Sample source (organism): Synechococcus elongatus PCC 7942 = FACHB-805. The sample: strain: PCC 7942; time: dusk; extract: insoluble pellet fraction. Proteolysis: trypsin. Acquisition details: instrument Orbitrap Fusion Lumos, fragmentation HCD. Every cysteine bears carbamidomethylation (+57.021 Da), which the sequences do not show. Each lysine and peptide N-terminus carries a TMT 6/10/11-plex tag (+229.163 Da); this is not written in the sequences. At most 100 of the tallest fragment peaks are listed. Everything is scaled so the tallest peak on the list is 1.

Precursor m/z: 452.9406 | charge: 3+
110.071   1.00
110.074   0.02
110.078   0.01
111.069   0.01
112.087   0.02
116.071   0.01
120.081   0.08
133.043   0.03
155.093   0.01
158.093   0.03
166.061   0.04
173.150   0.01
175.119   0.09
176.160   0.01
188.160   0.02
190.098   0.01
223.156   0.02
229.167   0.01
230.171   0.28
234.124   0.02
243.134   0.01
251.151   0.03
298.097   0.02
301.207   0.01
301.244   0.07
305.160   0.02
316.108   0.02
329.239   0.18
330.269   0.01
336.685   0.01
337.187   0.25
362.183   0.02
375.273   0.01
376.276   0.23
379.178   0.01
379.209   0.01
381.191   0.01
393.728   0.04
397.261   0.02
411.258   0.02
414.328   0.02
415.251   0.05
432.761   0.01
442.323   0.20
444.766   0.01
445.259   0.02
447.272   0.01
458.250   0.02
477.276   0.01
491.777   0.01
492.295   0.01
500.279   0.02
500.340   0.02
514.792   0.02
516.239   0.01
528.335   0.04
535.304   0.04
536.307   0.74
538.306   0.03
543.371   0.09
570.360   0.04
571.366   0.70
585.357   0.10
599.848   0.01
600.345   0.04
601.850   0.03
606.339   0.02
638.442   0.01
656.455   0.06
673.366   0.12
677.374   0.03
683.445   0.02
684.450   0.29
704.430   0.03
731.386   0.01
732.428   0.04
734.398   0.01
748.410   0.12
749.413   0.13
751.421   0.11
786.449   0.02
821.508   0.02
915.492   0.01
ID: VIELHCK
ID confidence: very high, 99%
Monoisotopic mass: 1355.8001 Da
Error: -0.1 ppm
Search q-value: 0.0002
Interpreted peaks:
m/z 110.071: immonium H
m/z 133.043: immonium C(cam)
m/z 223.156: int(LH-CO)
m/z 230.171: cleaved tag
m/z 243.134: int(IE)
m/z 251.151: int(LH)
m/z 298.097: int(HC)
m/z 301.244: a1
m/z 329.239: b1
m/z 337.187: y3²⁺
m/z 376.276: y1
m/z 393.728: y4²⁺
m/z 411.258: b5²⁺
m/z 414.328: a2
m/z 442.323: b2
m/z 458.250: y5²⁺
m/z 514.792: y6²⁺
m/z 536.307: y2
m/z 543.371: a3
m/z 571.366: b3
m/z 656.455: a4
m/z 673.366: y3
m/z 684.450: b4
m/z 786.449: y4
m/z 821.508: b5
m/z 915.492: y5